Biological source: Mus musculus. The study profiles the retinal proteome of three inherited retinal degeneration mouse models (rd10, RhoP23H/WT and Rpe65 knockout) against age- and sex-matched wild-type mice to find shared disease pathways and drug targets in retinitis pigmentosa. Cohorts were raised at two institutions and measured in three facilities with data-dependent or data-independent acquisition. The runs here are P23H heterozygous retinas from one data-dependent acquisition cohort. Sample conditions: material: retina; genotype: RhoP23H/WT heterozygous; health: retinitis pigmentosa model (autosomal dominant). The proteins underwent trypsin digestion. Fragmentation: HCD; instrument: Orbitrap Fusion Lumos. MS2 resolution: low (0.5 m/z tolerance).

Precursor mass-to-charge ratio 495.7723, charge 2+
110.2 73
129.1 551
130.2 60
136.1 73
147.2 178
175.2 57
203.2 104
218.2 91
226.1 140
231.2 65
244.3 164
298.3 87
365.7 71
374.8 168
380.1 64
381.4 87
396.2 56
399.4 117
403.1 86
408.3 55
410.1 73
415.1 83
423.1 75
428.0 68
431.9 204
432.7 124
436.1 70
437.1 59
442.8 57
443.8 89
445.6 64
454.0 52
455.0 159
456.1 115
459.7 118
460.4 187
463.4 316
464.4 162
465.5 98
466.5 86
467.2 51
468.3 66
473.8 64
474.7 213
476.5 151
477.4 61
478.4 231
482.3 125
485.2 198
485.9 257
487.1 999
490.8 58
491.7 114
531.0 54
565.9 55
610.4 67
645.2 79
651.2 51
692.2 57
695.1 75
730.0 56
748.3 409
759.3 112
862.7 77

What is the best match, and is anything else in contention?
KPQQQYAK - almost certain, 99%

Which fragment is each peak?
147.2 y1
218.2 y2
381.4 y3
431.9 y7++
226.1 b2
482.3 b4
610.4 b5
129.1 y1-H2O
748.3 y6-NH3
487.1 p-H2O++
136.1 Imm-Y